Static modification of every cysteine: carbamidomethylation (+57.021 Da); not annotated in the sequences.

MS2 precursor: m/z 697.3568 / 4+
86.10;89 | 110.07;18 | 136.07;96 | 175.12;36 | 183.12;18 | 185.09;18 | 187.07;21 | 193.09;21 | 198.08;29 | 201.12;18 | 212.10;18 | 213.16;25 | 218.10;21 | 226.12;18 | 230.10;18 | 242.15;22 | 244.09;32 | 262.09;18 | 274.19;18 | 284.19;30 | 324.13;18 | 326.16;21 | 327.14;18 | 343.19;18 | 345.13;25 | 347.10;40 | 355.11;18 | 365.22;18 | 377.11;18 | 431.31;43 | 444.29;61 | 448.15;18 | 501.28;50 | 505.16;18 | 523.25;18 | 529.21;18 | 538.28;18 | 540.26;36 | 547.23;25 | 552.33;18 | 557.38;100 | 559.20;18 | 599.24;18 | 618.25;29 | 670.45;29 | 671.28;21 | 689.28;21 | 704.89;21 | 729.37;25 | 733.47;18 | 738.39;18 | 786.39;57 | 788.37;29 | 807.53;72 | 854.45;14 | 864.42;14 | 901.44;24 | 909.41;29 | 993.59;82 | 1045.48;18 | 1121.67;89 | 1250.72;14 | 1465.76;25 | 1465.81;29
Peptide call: LQTCDAVLSGYLGSAEQGEHILGIVR
ID confidence: high
PTMs: only the fixed ones; Calculated mass: 2785.4069 Da; Precursor error: -3.1 ppm; Matched intensity: 58%; Measured neutral mass: 2785.398 Da
Fragment matches: y5 at 557.38, imm Y at 136.07, imm L/I at 86.10, y9 at 993.59, y7 at 807.53, y4 at 444.29, CDA internal at 347.10, y1 at 175.12, AVL internal at 284.19, b7 at 788.37, b5 at 618.25, y6 at 670.45, VL internal at 213.16, y14 at 1465.76, b8 at 901.44, b2 at 242.15, DA internal at 187.07, b3-NH3 at 326.16, b6-H2O at 671.28, b6 at 689.28, y13 2+ at 704.89, LS-H2O internal at 183.12, y2 at 274.19, GEH internal at 324.13, imm H at 110.07, LS internal at 201.12, b3 at 343.19, TCD internal at 377.11, TCDA internal at 448.15, QTCD internal at 505.16, y10-H2O 2+ at 552.33, b10 at 1045.48, y11 at 1250.72

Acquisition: Digestion protease: trypsin.